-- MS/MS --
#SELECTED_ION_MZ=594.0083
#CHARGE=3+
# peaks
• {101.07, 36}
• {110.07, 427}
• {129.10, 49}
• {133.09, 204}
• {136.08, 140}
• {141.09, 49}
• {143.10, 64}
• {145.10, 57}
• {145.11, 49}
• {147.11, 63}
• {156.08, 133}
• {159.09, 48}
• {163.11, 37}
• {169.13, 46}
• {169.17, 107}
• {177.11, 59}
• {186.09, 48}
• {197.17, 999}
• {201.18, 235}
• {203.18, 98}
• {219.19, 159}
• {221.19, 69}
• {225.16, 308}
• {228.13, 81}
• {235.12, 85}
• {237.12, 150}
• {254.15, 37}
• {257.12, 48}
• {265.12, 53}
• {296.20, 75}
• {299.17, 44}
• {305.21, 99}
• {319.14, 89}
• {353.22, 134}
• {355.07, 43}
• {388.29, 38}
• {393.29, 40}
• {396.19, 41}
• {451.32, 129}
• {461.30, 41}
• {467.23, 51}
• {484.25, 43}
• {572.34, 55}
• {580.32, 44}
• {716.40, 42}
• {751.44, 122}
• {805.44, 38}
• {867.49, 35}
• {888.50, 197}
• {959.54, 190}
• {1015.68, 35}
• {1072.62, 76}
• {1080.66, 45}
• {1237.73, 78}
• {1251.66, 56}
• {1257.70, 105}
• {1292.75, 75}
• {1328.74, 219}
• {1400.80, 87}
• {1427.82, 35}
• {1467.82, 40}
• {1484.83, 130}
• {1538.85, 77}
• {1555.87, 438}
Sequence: not identified
Observed mass: 1779.003 Da

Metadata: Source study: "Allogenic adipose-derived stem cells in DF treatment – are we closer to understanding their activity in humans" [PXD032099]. The sample under study is from Homo sapiens. Sample details: material: wound scraping; clinical group: neuropathic diabetic foot ulcer. Proteins were cut into peptides with trypsin. MS used: Q Exactive. Fragment peaks have been charge-reduced to 1+ wherever their charge could be determined.